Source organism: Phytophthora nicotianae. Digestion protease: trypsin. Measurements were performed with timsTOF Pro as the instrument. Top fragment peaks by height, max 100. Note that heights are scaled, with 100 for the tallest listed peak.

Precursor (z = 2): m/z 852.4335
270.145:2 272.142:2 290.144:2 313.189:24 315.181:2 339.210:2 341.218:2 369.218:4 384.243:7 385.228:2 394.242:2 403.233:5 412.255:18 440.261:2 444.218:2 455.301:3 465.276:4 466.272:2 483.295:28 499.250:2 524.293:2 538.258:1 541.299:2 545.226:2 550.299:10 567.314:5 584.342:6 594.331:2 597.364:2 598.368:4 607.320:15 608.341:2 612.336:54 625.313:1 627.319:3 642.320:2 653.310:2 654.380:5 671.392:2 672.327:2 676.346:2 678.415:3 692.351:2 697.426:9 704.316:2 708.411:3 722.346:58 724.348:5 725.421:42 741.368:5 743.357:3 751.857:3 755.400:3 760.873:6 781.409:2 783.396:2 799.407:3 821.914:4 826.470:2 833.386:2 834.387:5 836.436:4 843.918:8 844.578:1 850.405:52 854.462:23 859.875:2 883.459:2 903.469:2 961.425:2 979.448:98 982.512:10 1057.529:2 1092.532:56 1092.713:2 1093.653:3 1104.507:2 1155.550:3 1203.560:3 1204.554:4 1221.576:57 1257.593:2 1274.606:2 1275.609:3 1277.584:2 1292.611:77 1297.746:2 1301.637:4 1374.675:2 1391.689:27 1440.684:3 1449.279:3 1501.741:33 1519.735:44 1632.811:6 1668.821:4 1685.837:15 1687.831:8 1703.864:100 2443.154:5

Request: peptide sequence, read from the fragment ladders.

The neutral mass is 1702.852 Da for the 2+ precursor at m/z 852.4335.

Reading the y ions from the C-terminus, with water plus a proton (19.018) as the start:
y2 290.144: +271.126 = possibly D + R (order not shown)
y3 403.233: +113.089 = L/I
y4 550.299: +147.066 = F
y5 607.320: +57.021 = G
y6 722.346: +115.026 = maybe D
y7 850.405: +128.059 = Q
y8 979.448: +129.043 = E
y9 1092.532: +113.084 = L/I
y10 1221.576: +129.044 = E
y11 1292.611: +71.035 = A
y12 1391.689: +99.078 = V
y13 1519.735: +128.046 = Q
y14 1632.811: +113.076 = L/I
The whole peptide (MH+) lies 71.05 above the last y ion, matching A

b ions: N-terminus first, starting mass one proton (1.007):
b? 313.189: +312.182 = an unread stretch
b? 412.255: +99.066 = V
b? 483.295: +71.040 = A
b? 612.336: +129.041 = E
b? 725.421: +113.085 = L/I
b? 854.462: +129.041 = E
b? 982.512: +128.050 = Q
b? 1301.637: +319.125 = an unread stretch
Difference between MH+ less water and the last b ion: 384.21 = an unread stretch

Sequence with mass gaps: ALQVAELEQ<115.026>GFL<271.126>. Read L as L or I.

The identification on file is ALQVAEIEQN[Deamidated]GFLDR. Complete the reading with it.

N[Deamidated] weighs 115.027, for the gap of 115.026.
DR weighs 271.128, for the gap of 271.126.
Peptide mass: 1702.853 Da (calculated).

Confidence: 99%
Peaks accounted for: 290.144 (y2), 313.189 (b3), 341.218 (int LQV), 394.242 (b4-H2O), 403.233 (y3), 412.255 (b4), 455.301 (a5), 483.295 (b5), 538.258 (y9-NH3 2+), 550.299 (y4), 584.342 (a6), 607.320 (y5), 612.336 (b6), 697.426 (a7), 722.346 (y6), 725.421 (b7), 751.857 (y13-NH3 2+), 826.470 (a8), 833.386 (y7-NH3), 843.918 (precursor-NH3 2+), 850.405 (y7), 854.462 (b8), 979.448 (y8), 982.512 (b9), 1092.532 (y9), 1203.560 (y10-H2O), 1204.554 (y10-NH3), 1221.576 (y10), 1274.606 (y11-H2O), 1275.609 (y11-H2O isotope), 1292.611 (y11), 1301.637 (b12), 1391.689 (y12), 1501.741 (y13-H2O), 1519.735 (y13), 1632.811 (y14), 1703.864 (precursor)